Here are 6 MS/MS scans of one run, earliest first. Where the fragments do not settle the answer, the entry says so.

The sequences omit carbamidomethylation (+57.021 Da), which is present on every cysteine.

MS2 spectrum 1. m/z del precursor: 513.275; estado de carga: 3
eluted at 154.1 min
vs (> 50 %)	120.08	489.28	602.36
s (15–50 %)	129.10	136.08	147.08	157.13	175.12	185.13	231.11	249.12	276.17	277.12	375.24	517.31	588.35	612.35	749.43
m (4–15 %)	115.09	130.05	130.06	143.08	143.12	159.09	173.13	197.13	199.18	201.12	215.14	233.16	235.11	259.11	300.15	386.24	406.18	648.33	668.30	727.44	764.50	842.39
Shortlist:
  AAELEYGTLATLQR as its M+2 isotope 75%
  something unlisted 25%
Neutral mass: 1536.803 Da (M+2 peak)
Marked peaks:
- 175.12: y1
- 517.31: y4
- 588.35: y5
- 143.08: b2
- 115.09: a2
- 136.08: imm(Y)

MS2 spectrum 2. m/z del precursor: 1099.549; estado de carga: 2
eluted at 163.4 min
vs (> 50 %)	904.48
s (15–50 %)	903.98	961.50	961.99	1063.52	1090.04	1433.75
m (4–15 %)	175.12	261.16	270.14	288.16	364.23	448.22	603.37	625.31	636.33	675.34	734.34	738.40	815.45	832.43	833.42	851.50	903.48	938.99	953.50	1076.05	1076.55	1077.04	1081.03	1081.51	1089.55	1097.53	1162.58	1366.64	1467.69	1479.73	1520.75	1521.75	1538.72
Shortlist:
  SSLVSSVATGM[+15.9949]VPSGWSATTTR 90%
Modified residues: oxidation on M11
Bonds covered: 8 of 21
Neutral mass: 2197.083 Da
Order not fixed by the main ion series: S1-L3, V4-V7, G10-M11, P13-W16, S17-T21
Marked peaks:
- 175.12: y1
- 636.33: y6
- 1063.52: y10
- 1162.58: y11
- 1366.64: y13
- 1467.69: y14
- 734.34: y14^2
- 1538.72: y15
- 288.16: b3
- 832.43: b9
- 270.14: b3-H2O

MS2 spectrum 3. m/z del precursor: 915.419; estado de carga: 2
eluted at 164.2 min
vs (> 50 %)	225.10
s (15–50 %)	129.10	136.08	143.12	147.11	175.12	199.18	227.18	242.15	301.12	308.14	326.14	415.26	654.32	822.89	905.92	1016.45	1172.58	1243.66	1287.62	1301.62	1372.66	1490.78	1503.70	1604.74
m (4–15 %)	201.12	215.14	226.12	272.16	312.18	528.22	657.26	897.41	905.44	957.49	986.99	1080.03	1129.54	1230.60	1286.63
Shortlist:
  SHTMAENTGFVSCFLK as its M+1 isotope 99%
Modified residues: only the fixed ones
Bonds covered: 8 of 15
Neutral mass: 1828.823 Da (M+1 peak)
Order not fixed by the main ion series: S1-H2, N7-T8, G9-V11, S12-L15
Marked peaks:
- 147.11: y1
- 654.32: y5
- 957.49: y8
- 1172.58: y10
- 1301.62: y11
- 1372.66: y12
- 1503.70: y13
- 1604.74: y14
- 225.10: b2
- 326.14: b3
- 528.22: b5
- 657.26: b6
- 129.10: y1-H2O
- 308.14: b3-H2O
- 905.92: parent-H2O^2

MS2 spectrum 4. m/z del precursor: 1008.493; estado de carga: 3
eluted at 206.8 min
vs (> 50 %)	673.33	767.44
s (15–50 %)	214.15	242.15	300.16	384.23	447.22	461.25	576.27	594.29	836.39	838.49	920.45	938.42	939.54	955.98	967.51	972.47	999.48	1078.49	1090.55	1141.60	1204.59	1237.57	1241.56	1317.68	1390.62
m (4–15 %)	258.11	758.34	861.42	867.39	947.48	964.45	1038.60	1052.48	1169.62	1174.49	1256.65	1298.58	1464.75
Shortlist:
  ALDEPTMSVDDPVDELQEVTAPPLSTPR as its M+1 isotope 90%
Modified residues: none
Bonds covered: 7 of 27
Neutral mass: 3022.457 Da (M+1 peak)
Order not fixed by the main ion series: A1-D3, E4-M7, S8-D11, P12-E18, P22-R28
Marked peaks:
- 767.44: y7
- 384.23: y7^2
- 838.49: y8
- 939.54: y9
- 1038.60: y10
- 300.16: b3
- 758.34: b7
- 1174.49: b11

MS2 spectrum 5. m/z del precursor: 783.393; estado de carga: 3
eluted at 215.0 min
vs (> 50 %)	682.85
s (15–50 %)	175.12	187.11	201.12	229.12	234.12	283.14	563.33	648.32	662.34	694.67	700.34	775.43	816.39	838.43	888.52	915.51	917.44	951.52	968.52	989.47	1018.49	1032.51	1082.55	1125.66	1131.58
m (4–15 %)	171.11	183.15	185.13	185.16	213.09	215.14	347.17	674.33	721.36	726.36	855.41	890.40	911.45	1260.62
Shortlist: not identified
Neutral mass: 2347.157 Da

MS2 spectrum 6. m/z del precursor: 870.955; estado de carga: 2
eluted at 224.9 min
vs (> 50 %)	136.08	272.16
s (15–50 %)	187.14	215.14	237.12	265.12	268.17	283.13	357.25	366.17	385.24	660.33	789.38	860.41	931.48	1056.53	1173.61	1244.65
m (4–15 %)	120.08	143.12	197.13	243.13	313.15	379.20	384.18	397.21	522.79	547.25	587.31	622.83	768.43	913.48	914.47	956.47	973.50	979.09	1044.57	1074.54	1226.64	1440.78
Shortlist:
  TLGLPTNAYIEALTYT 99%
Modified residues: none
Bonds covered: 9 of 15
Neutral mass: 1739.895 Da
Order not fixed by the main ion series: T1-L2, P5-A8, L13-T14, Y15-T16
Marked peaks:
- 283.13: y2
- 973.50: y8
- 215.14: b2
- 272.16: b3
- 385.24: b4
- 768.43: b8
- 931.48: b9
- 1044.57: b10
- 1173.61: b11
- 1244.65: b12
- 265.12: y2-H2O
- 366.17: y3-H2O
- 197.13: b2-H2O
- 913.48: b9-H2O
- 1226.64: b12-H2O
- 1440.78: b14-H2O
- 187.14: a2
- 357.25: a4
- 243.13: internal IE
- 268.17: internal GLP
- 313.15: internal PTN
- 384.18: internal PTNA
- 547.25: internal PTNAY
- 660.33: internal PTNAYI
- 136.08: imm(Y)
- 914.47: b9-H2O 13C

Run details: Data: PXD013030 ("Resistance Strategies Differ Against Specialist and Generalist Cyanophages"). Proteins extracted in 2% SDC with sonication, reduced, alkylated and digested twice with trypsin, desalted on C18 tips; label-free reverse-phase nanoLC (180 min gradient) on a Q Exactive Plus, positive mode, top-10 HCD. Sample conditions: organism: Synechococcus; treatment: cyanophage infection. enzyme=trypsin. The experiment used HCD for fragmentation.